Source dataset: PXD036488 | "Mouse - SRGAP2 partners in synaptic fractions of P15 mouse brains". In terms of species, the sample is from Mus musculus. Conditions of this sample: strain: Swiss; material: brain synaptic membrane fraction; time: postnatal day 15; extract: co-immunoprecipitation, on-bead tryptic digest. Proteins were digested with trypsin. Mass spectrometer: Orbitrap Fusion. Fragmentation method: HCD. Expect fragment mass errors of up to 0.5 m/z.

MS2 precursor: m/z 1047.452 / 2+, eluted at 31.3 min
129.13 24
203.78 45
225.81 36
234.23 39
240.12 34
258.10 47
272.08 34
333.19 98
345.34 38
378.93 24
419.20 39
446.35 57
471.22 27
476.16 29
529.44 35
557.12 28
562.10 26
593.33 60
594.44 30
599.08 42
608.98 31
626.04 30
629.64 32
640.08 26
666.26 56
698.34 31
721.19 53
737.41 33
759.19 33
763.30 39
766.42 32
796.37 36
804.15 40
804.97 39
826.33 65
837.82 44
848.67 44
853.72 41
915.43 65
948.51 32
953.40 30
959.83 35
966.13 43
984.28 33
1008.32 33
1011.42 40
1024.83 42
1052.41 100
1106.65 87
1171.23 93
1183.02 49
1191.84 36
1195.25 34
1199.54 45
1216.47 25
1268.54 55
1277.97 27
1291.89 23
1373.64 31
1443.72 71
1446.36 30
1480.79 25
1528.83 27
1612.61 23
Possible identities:
1) TSSSSSDSSSESEDQFLVSK [high, 90%]
Mods: none
Molecular formula: C83H132N22O41
Monoisotopic mass: 2092.8920 Da
Share of listed intensity explained: 26%
Bonds covered: 8 of 19
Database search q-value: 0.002
Protein match: Coilin (Coil, Q5SU73)
Organism: Mus musculus
Interpreted peaks:
129.13 24 y_1-H2O
203.78 45 none
225.81 36 none
234.23 39 y_2
240.12 34 none
258.10 47 b_3-H2O
272.08 34 none
333.19 98 y_3
345.34 38 none
378.93 24 none
419.20 39 none
446.35 57 y_4
471.22 27 none
476.16 29 none
529.44 35 none
557.12 28 none
562.10 26 none
593.33 60 y_5
594.44 30 y_5 13C
599.08 42 none
608.98 31 none
626.04 30 none
629.64 32 none
640.08 26 none
666.26 56 none
698.34 31 none
721.19 53 b_8-H2O or y_6
737.41 33 none
759.19 33 none
763.30 39 none
766.42 32 none
796.37 36 none
804.15 40 none
804.97 39 none
826.33 65 b_9
837.82 44 none
848.67 44 none
853.72 41 none
915.43 65 none
948.51 32 none
953.40 30 y_18^2
959.83 35 none
966.13 43 none
984.28 33 none
1008.32 33 none
1011.42 40 none
1024.83 42 none
1052.41 100 y_9
1106.65 87 none
1171.23 93 none
1183.02 49 none
1191.84 36 none
1195.25 34 none
1199.54 45 none
1216.47 25 none
1268.54 55 y_11
1277.97 27 none
1291.89 23 none
1373.64 31 b_14
1443.72 71 none
1446.36 30 none
1480.79 25 none
1528.83 27 none
1612.61 23 none